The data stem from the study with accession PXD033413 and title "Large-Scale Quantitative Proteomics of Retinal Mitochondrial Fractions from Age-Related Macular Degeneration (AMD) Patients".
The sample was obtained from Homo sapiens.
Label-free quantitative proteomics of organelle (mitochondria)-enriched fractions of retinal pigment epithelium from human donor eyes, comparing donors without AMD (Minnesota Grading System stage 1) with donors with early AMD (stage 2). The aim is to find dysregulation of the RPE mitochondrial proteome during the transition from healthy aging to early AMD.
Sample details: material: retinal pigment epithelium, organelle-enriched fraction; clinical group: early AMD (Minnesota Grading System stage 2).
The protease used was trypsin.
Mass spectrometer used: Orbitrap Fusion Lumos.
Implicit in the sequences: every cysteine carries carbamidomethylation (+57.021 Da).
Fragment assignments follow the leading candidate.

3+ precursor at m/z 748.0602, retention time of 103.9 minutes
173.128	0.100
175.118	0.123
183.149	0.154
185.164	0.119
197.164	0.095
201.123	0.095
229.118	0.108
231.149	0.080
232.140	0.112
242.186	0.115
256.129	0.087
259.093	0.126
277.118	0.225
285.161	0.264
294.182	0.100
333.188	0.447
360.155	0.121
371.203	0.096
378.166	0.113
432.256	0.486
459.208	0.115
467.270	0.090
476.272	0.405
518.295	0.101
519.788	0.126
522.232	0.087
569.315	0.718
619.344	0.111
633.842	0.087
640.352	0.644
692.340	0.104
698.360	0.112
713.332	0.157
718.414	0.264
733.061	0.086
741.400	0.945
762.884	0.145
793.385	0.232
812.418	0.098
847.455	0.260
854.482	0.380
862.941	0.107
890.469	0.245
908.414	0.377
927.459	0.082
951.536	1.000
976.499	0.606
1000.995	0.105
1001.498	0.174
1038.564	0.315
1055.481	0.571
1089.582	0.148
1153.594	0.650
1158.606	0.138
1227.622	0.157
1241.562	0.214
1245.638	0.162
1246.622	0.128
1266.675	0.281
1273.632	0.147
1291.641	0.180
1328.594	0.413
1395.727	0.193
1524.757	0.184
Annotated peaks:
175.118 y1
232.140 y2
333.188 y3
432.256 y4
569.315 y5
285.161 y5^2
640.352 y6
741.400 y7
371.203 y7^2
854.482 y8
951.536 y9
476.272 y9^2
1038.564 y10
519.788 y10^2
1153.594 y11
1266.675 y12
633.842 y12^2
1395.727 y13
698.360 y13^2
1524.757 y14
762.884 y14^2
812.418 y15^2
862.941 y16^2
927.459 y17^2
1000.995 y18^2
242.186 b2
518.295 b4
619.344 b5
718.414 b6
847.455 b7
976.499 b8
1089.582 b9
1291.641 b11
467.270 y9-18^2
1273.632 b11-18
173.128 internal TV-28
201.123 internal TV
229.118 internal VE
259.093 internal EE
277.118 internal FE
360.155 internal FET-18
378.166 internal FET
459.208 internal ETVE
1001.498 y18^2 13C
Potential peptides: {"KLFETVEELS(fo)SPLTAHVTGR": "strong"}
Mods: formylation on S10
Theoretical neutral mass: 2241.1641 Da
Mass error: -2.4 ppm
Cleavages seen: 18 of 19
Measured neutral mass: 2241.159 Da
Order not fixed by the main ion series: K1-L2